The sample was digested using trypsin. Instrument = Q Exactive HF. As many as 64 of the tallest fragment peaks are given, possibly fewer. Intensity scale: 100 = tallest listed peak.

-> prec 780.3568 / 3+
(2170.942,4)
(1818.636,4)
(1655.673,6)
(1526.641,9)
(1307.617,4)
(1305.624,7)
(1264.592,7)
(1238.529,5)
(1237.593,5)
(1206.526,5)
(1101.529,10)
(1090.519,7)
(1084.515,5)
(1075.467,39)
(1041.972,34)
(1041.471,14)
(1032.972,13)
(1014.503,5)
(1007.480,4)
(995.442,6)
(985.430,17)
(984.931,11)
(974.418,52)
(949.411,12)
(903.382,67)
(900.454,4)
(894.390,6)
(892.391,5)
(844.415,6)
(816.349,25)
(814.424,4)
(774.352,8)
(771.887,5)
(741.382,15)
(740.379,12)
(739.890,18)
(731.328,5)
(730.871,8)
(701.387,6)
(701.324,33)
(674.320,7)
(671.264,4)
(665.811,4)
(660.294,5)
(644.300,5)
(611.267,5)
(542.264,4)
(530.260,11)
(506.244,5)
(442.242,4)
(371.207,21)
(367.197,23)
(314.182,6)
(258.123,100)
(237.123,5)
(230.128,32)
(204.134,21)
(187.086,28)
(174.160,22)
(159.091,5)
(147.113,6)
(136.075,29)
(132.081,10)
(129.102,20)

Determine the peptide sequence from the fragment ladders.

The precursor's neutral mass is 2338.049 Da, given m/z 780.3568 and charge 3+.

The y-ion series, read from the C-terminus, with a start of 19.018 (water plus a proton):
y1 147.113: +128.095 = K
y2 204.134: +57.021 = G
y3 367.197: +163.063 = Y
y4 530.260: +163.063 = Y
y5 644.300: +114.040 = N
y6 701.324: +57.024 = G
y7 816.349: +115.025 = maybe D
y8 903.382: +87.033 = S
y9 974.418: +71.036 = A
y10 1075.467: +101.049 = T
y11 1238.529: +163.062 = Y
y? 1526.641: +288.112 = a gap that may be C(+57.02) + K (this step gives no order)
y? 1655.673: +129.032 = E
From the end of the y ladder to the whole peptide (MH+): 683.38 = an unread stretch

b series (read from the N-terminus; start 1.007, a proton):
b2 258.123: +257.116 = a gap that may be A + W, or E + Q (this step gives no order)
b3 371.207: +113.084 = L/I
b4 442.242: +71.035 = A
b? 900.454: +458.212 = an unread stretch
b? 1014.503: +114.049 = maybe N, or G + G
b? 1101.529: +87.026 = S
b? 1264.592: +163.063 = Y

b 442.242 plus y 1655.673 differs from the neutral mass plus two protons by 242.15 = a gap that may be K + N (this step gives no order)
b 900.454 plus y 1526.641 differs from the neutral mass plus two protons by 87.03 = S

These singly charged ions give only part of the sequence: [257.116]LA[242.15]ES[114.049]SYTAS[115.025]GNYYGK. Each L may be isoleucine.

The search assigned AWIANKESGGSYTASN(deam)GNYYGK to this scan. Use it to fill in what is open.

257.116 = AW (calculated 257.116)
242.15 = NK (calculated 242.138)
114.049 = GG (calculated 114.043)
115.025 = N(deam) (calculated 115.027)
Total: 2338.050 Da calculated, 2338.049 Da from the precursor.

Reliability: confident, 99%
Assigned peaks: 129.102 y1-H2O, 136.075 immonium Y, 147.113 y1, 159.091 immonium W, 204.134 y2, 230.128 a2, 258.123 b2, 314.182 internal ANK, 367.197 y3, 371.207 b3, 442.242 b4, 530.260 y4, 542.264 b11-H2O^2+, 644.300 y5, 674.320 b13-H2O^2+, 701.324 y6, 774.352 parent-H2O^3+, 816.349 y7, 892.391 y17^2+, 900.454 b8, 903.382 y8, 949.411 y18^2+, 974.418 y9, 984.931 y19^2+, 985.430 y19^2+ isotope, 1014.503 b10, 1041.471 y20^2+, 1075.467 y10, 1101.529 b11, 1238.529 y11, 1264.592 b12, 1526.641 y15, 1655.673 y16